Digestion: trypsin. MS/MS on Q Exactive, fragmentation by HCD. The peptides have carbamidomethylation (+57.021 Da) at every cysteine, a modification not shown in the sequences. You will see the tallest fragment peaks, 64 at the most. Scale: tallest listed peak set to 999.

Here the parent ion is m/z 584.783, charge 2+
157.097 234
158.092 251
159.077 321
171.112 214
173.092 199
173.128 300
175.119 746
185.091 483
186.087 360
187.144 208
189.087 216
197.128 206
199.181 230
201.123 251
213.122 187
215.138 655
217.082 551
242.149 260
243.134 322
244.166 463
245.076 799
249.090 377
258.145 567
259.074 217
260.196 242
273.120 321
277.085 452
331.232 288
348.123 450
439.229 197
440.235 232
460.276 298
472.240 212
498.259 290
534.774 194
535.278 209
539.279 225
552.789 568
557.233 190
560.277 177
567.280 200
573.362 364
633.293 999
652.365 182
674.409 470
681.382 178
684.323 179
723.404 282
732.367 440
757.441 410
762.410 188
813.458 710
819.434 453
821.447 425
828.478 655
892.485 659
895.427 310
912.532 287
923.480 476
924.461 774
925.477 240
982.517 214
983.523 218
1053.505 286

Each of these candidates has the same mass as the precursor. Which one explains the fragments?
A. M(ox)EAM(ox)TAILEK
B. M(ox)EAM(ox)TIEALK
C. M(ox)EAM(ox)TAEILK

Answer: B
Matched b and y ion counts: 6 for A, 9 for B and 7 for C.

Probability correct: 99%
Labelled peaks:
* 249.090 = a2
* 259.074 = b2-H2O
* 260.196 = y2
* 277.085 = b2
* 331.232 = y3
* 348.123 = b3
* 460.276 = y4
* 573.362 = y5
* 674.409 = y6
* 757.441 = y7-CH4SO
* 821.447 = y7
* 828.478 = y8-CH4SO
* 892.485 = y8